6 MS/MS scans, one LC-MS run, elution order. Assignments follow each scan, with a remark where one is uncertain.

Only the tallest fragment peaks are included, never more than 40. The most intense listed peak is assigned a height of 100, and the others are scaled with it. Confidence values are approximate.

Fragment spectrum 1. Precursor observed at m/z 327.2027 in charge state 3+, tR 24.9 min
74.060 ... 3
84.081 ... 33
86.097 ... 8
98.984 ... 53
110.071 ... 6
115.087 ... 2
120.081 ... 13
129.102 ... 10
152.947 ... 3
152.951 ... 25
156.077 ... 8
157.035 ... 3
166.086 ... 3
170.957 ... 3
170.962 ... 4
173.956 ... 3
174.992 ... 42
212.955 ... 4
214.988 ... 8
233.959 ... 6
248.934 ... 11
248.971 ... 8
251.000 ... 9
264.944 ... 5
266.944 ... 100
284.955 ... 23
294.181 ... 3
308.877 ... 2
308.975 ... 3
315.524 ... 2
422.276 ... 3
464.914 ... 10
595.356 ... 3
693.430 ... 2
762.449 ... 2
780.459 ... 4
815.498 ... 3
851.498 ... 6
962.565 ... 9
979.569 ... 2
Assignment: KASGTIKKF - 0.90
Theoretical neutral mass: 978.5862 Da
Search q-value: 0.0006
Order not fixed by the main ion series: G4-I6
Fragment annotation:
74.060 ... 3 (imm T)
84.081 ... 33 (imm K-NH3)
86.097 ... 8 (imm L/I)
98.984 ... 53 (?)
110.071 ... 6 (?)
115.087 ... 2 (?)
120.081 ... 13 (imm F)
129.102 ... 10 (?)
152.947 ... 3 (?)
152.951 ... 25 (?)
156.077 ... 8 (?)
157.035 ... 3 (?)
166.086 ... 3 (y1)
170.957 ... 3 (?)
170.962 ... 4 (?)
173.956 ... 3 (?)
174.992 ... 42 (?)
212.955 ... 4 (?)
214.988 ... 8 (?)
233.959 ... 6 (?)
248.934 ... 11 (?)
248.971 ... 8 (?)
251.000 ... 9 (?)
264.944 ... 5 (?)
266.944 ... 100 (?)
284.955 ... 23 (?)
294.181 ... 3 (y2)
308.877 ... 2 (?)
308.975 ... 3 (?)
315.524 ... 2 (?)
422.276 ... 3 (y3)
464.914 ... 10 (?)
595.356 ... 3 (?)
693.430 ... 2 (y6)
762.449 ... 2 (y7-H2O)
780.459 ... 4 (y7)
815.498 ... 3 (?)
851.498 ... 6 (y8)
962.565 ... 9 (?)
979.569 ... 2 (?)

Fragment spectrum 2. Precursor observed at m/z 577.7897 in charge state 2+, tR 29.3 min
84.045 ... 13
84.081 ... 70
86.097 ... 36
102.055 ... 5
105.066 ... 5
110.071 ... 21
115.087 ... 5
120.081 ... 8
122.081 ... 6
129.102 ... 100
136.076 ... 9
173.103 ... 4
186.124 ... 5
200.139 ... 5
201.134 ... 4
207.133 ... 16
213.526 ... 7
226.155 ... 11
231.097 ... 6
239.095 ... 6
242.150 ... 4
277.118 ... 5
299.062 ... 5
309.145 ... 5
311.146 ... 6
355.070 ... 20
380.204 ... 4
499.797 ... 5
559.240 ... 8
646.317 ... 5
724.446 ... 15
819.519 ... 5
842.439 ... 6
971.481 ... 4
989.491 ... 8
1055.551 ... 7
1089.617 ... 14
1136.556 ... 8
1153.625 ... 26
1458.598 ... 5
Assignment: NTHRHLTEF - 0.90
Theoretical neutral mass: 1153.5629 Da
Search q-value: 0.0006
Order not fixed by the main ion series: N1-H5, T7-E8
Fragment annotation:
84.045 ... 13 (imm E-H2O)
84.081 ... 70 (?)
86.097 ... 36 (imm L/I)
102.055 ... 5 (imm E)
105.066 ... 5 (?)
110.071 ... 21 (imm H)
115.087 ... 5 (?)
120.081 ... 8 (imm F)
122.081 ... 6 (?)
129.102 ... 100 (?)
136.076 ... 9 (?)
173.103 ... 4 (?)
186.124 ... 5 (?)
200.139 ... 5 (?)
201.134 ... 4 (?)
207.133 ... 16 (?)
213.526 ... 7 (?)
226.155 ... 11 (?)
231.097 ... 6 (?)
239.095 ... 6 (?)
242.150 ... 4 (?)
277.118 ... 5 (y2-H2O)
299.062 ... 5 (?)
309.145 ... 5 (?)
311.146 ... 6 (?)
355.070 ... 20 (?)
380.204 ... 4 (b6++)
499.797 ... 5 (?)
559.240 ... 8 (?)
646.317 ... 5 (b5)
724.446 ... 15 (?)
819.519 ... 5 (?)
842.439 ... 6 (b7-H2O)
971.481 ... 4 (b8-H2O)
989.491 ... 8 (b8)
1055.551 ... 7 (?)
1089.617 ... 14 (?)
1136.556 ... 8 (?)
1153.625 ... 26 (?)
1458.598 ... 5 (?)

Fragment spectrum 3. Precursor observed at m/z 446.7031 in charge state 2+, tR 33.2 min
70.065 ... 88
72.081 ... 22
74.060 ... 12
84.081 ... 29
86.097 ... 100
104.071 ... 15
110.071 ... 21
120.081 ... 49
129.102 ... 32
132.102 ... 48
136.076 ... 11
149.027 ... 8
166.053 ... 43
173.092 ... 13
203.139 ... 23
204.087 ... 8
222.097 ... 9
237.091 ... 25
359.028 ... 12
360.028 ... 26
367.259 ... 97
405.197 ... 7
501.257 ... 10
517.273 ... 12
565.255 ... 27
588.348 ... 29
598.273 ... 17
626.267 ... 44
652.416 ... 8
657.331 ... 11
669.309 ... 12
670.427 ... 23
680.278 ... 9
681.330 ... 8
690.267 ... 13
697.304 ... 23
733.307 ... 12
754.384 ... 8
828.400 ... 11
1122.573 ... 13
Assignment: FSHNGM[+15.9949]AL - 0.90
Theoretical neutral mass: 891.3909 Da
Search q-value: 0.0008
Order not fixed by the main ion series: F1-M6
Fragment annotation:
70.065 ... 88 (?)
72.081 ... 22 (?)
74.060 ... 12 (?)
84.081 ... 29 (?)
86.097 ... 100 (imm L/I)
104.071 ... 15 (?)
110.071 ... 21 (imm H)
120.081 ... 49 (imm F)
129.102 ... 32 (?)
132.102 ... 48 (y1)
136.076 ... 11 (?)
149.027 ... 8 (?)
166.053 ... 43 (?)
173.092 ... 13 (?)
203.139 ... 23 (y2)
204.087 ... 8 (?)
222.097 ... 9 (?)
237.091 ... 25 (?)
359.028 ... 12 (?)
360.028 ... 26 (?)
367.259 ... 97 (?)
405.197 ... 7 (?)
501.257 ... 10 (?)
517.273 ... 12 (?)
565.255 ... 27 (?)
588.348 ... 29 (?)
598.273 ... 17 (?)
626.267 ... 44 (b6-CH4SO)
652.416 ... 8 (?)
657.331 ... 11 (?)
669.309 ... 12 (?)
670.427 ... 23 (?)
680.278 ... 9 (?)
681.330 ... 8 (y7-CH4SO)
690.267 ... 13 (b6)
697.304 ... 23 (b7-CH4SO)
733.307 ... 12 (?)
754.384 ... 8 (?)
828.400 ... 11 (?)
1122.573 ... 13 (?)

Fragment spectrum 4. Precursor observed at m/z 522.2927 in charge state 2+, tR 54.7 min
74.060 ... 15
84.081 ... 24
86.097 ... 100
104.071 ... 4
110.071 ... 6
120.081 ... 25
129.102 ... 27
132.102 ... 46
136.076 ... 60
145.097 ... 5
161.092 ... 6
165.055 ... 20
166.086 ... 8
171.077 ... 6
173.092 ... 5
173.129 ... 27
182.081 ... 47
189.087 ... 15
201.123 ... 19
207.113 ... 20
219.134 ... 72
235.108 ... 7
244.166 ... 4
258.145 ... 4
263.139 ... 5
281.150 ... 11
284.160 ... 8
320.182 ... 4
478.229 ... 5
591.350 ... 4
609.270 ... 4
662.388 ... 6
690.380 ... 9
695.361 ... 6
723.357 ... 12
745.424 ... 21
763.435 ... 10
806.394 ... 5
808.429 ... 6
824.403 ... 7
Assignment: TAKTFLTVY - 0.99
Theoretical neutral mass: 1042.5699 Da
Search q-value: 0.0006
Order not fixed by the main ion series: T1-A2, K3-L6
Fragment annotation:
74.060 ... 15 (a1)
84.081 ... 24 (imm K-NH3)
86.097 ... 100 (imm L/I)
104.071 ... 4 (?)
110.071 ... 6 (?)
120.081 ... 25 (imm F)
129.102 ... 27 (?)
132.102 ... 46 (?)
136.076 ... 60 (imm Y)
145.097 ... 5 (a2)
161.092 ... 6 (?)
165.055 ... 20 (?)
166.086 ... 8 (?)
171.077 ... 6 (?)
173.092 ... 5 (b2)
173.129 ... 27 (internal TV-CO)
182.081 ... 47 (y1)
189.087 ... 15 (?)
201.123 ... 19 (internal TV)
207.113 ... 20 (?)
219.134 ... 72 (?)
235.108 ... 7 (?)
244.166 ... 4 (?)
258.145 ... 4 (?)
263.139 ... 5 (y2-H2O)
281.150 ... 11 (y2)
284.160 ... 8 (b3-NH3)
320.182 ... 4 (?)
478.229 ... 5 (?)
591.350 ... 4 (?)
609.270 ... 4 (?)
662.388 ... 6 (b6)
690.380 ... 9 (?)
695.361 ... 6 (?)
723.357 ... 12 (?)
745.424 ... 21 (b7-H2O)
763.435 ... 10 (b7)
806.394 ... 5 (?)
808.429 ... 6 (?)
824.403 ... 7 (?)

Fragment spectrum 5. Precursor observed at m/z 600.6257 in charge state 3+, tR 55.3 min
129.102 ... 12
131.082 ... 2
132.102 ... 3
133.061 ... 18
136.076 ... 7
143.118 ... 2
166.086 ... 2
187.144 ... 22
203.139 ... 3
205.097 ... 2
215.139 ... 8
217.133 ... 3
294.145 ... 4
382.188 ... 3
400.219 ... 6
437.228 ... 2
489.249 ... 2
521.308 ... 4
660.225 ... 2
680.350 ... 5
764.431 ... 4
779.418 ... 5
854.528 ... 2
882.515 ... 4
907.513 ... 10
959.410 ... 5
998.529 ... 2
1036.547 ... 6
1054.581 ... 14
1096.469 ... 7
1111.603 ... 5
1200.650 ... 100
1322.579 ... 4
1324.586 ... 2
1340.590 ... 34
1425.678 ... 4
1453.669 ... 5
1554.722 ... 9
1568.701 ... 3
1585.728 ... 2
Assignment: TLPFHSVIYHEDDIN - 0.60
Fragment annotation:
129.102 ... 12 (?)
131.082 ... 2 (?)
132.102 ... 3 (?)
133.061 ... 18 (y1)
136.076 ... 7 (imm Y)
143.118 ... 2 (?)
166.086 ... 2 (?)
187.144 ... 22 (a2)
203.139 ... 3 (?)
205.097 ... 2 (?)
215.139 ... 8 (b2)
217.133 ... 3 (?)
294.145 ... 4 (?)
382.188 ... 3 (internal PFH)
400.219 ... 6 (?)
437.228 ... 2 (?)
489.249 ... 2 (?)
521.308 ... 4 (?)
660.225 ... 2 (?)
680.350 ... 5 (?)
764.431 ... 4 (?)
779.418 ... 5 (?)
854.528 ... 2 (?)
882.515 ... 4 (?)
907.513 ... 10 (?)
959.410 ... 5 (?)
998.529 ... 2 (?)
1036.547 ... 6 (?)
1054.581 ... 14 (?)
1096.469 ... 7 (?)
1111.603 ... 5 (?)
1200.650 ... 100 (?)
1322.579 ... 4 (?)
1324.586 ... 2 (y11-NH3)
1340.590 ... 34 (?)
1425.678 ... 4 (?)
1453.669 ... 5 (?)
1554.722 ... 9 (b13)
1568.701 ... 3 (y13-NH3)
1585.728 ... 2 (y13)

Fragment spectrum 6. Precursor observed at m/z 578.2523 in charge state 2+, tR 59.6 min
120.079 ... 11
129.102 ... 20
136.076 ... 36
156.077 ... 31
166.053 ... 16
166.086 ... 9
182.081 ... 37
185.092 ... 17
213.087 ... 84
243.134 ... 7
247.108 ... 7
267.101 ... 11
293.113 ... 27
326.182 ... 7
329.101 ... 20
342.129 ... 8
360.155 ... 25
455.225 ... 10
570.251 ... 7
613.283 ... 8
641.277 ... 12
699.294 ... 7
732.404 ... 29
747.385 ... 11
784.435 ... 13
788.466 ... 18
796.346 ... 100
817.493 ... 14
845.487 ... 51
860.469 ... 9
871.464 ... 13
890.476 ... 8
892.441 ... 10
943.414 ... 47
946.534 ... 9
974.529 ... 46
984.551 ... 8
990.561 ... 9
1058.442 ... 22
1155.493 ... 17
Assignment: PDFPEDEGIH - 0.99
Theoretical neutral mass: 1154.4880 Da
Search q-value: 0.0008
Order not fixed by the main ion series: G8-I9
Fragment annotation:
120.079 ... 11 (imm F)
129.102 ... 20 (?)
136.076 ... 36 (?)
156.077 ... 31 (y1)
166.053 ... 16 (?)
166.086 ... 9 (?)
182.081 ... 37 (?)
185.092 ... 17 (a2)
213.087 ... 84 (b2)
243.134 ... 7 (?)
247.108 ... 7 (?)
267.101 ... 11 (?)
293.113 ... 27 (?)
326.182 ... 7 (y3)
329.101 ... 20 (?)
342.129 ... 8 (internal PED)
360.155 ... 25 (b3)
455.225 ... 10 (y4)
570.251 ... 7 (y5)
613.283 ... 8 (?)
641.277 ... 12 (internal PEDEGI)
699.294 ... 7 (y6)
732.404 ... 29 (?)
747.385 ... 11 (?)
784.435 ... 13 (?)
788.466 ... 18 (?)
796.346 ... 100 (y7)
817.493 ... 14 (?)
845.487 ... 51 (?)
860.469 ... 9 (?)
871.464 ... 13 (?)
890.476 ... 8 (?)
892.441 ... 10 (?)
943.414 ... 47 (y8)
946.534 ... 9 (?)
974.529 ... 46 (?)
984.551 ... 8 (?)
990.561 ... 9 (?)
1058.442 ... 22 (y9)
1155.493 ... 17 (p)

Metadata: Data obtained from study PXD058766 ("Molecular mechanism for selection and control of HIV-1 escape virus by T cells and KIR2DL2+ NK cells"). The study covers Homo sapiens and Human immunodeficiency virus 1. The experiment did not involve protease digestion of the sample. For these measurements the instrument was Q Exactive HF.